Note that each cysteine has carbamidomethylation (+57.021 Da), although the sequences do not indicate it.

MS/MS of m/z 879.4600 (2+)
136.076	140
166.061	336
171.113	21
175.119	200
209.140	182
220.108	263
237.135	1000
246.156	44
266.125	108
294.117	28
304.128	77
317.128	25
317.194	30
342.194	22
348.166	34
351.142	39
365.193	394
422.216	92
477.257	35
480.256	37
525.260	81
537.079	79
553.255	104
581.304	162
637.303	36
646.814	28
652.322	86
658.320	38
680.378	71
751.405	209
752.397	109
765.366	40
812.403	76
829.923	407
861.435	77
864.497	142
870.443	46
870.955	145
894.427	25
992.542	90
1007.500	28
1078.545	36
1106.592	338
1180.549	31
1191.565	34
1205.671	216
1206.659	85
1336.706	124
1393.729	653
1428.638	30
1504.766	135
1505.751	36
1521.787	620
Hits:
- VHQGMVNQLAVTYAAR [0.99]
Modified residues: none; Elemental formula: C76H124N24O22S; Calculated monoisotopic mass: 1756.9043 Da; Bond coverage: 15 of 15; Neutral mass: 1756.905 Da; Order not fixed by the main ion series: none
Identified fragments:
  237.135 b2
  1393.729 y13
  1521.787 y14
  829.923 y15++
  365.193 b3
  1106.592 y10
  1205.671 y11
  751.405 y7
  175.119 y1
  209.140 a2
  581.304 y5
  870.955 prec-NH3++
  864.497 y8
  136.076 immonium Y
  1504.766 y14-NH3
  1336.706 y12
  752.397 y14-H2O++
  266.125 int(HQ)
  553.255 b5
  422.216 b4
  992.542 y9
  652.322 b6
  525.260 a5
  680.378 y6
  870.443 prec-H2O++
  246.156 y2
  480.256 y4
  1078.545 b10
  348.166 b3-NH3
  317.194 y3
  1007.500 b9
  894.427 b8
  317.128 int(QGM)
  171.113 int(AV)

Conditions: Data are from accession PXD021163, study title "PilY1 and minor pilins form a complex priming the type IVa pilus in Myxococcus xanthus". Derived from Myxococcus xanthus DK 1622. Experimental condition: strain: DK1622 derivative. The proteins were cleaved with trypsin. MS instrument: Q Exactive.